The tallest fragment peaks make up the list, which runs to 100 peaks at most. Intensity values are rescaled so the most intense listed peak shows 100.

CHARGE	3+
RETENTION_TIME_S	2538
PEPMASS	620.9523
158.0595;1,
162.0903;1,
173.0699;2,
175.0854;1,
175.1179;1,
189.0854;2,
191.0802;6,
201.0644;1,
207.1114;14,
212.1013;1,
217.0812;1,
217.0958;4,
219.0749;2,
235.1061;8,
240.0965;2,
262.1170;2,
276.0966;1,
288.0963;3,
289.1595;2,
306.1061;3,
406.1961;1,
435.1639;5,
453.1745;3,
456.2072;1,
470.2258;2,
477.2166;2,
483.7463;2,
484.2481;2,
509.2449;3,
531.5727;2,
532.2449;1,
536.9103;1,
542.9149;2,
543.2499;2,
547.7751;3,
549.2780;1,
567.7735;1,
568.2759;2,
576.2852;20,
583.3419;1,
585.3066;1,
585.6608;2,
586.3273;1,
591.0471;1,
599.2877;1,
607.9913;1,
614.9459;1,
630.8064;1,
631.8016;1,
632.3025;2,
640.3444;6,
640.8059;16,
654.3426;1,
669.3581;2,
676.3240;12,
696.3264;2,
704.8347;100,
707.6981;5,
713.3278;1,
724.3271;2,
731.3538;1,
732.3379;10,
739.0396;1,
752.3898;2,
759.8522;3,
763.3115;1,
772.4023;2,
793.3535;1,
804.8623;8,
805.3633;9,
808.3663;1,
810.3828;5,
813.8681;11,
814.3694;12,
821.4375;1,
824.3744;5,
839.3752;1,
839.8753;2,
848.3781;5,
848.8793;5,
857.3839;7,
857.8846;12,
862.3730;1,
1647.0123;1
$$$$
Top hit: FSW(diox)GAEGQRPGFGYGGR
Estimated probability: 90%
Chemical formula: C83H113N25O25 | Theoretical neutral mass: 1859.8339 Da | Mass error: +0.6 ppm | Bonds covered: 13 of 16 | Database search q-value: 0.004 | Protein match: Myelin basic protein (MBP, P02686) | Residues the ladder does not order: G11-F12, G13-Y14
Peak labels: 704.8347 = y14++; 576.2852 = y11++; 640.8059 = y12++; 207.1114 = a2+; 814.3694 = y15++ isotope; 676.3240 = y13++; 857.8846 = y16++ isotope; 813.8681 = y15++; 805.3633 = y15-H2O++ isotope; 235.1061 = b2+; 804.8623 = y15-H2O++; 857.3839 = y16++; 848.8793 = y16-NH3++; 435.1639 = b3-H2O+; 848.3781 = y16-H2O++; 810.3828 = y8+; 217.0958 = b2-H2O+; 547.7751 = y10++; 306.1061 = internal SW(diox); 453.1745 = b3+; 509.2449 = y5+; 288.0963 = internal SW(diox)-H2O; 543.2499 = y15+++ isotope; 696.3264 = y14-NH3++; 484.2481 = y9++ isotope; 483.7463 = y9++; 470.2258 = y14+++; 542.9149 = y15+++; 262.1170 = internal GFG; 632.3025 = y12-H2O++ isotope; 289.1595 = y3+; 276.0966 = internal W(diox)G; 614.9459 = precursor-H2O+++; 631.8016 = y12-H2O++; 713.3278 = y7+; 793.3535 = y8-NH3+; 567.7735 = y11-NH3++; 175.1179 = y1+

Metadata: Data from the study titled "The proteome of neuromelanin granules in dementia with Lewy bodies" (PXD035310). Biological source: Homo sapiens. The proteins underwent trypsin digestion. Setup: Orbitrap Fusion Lumos, HCD.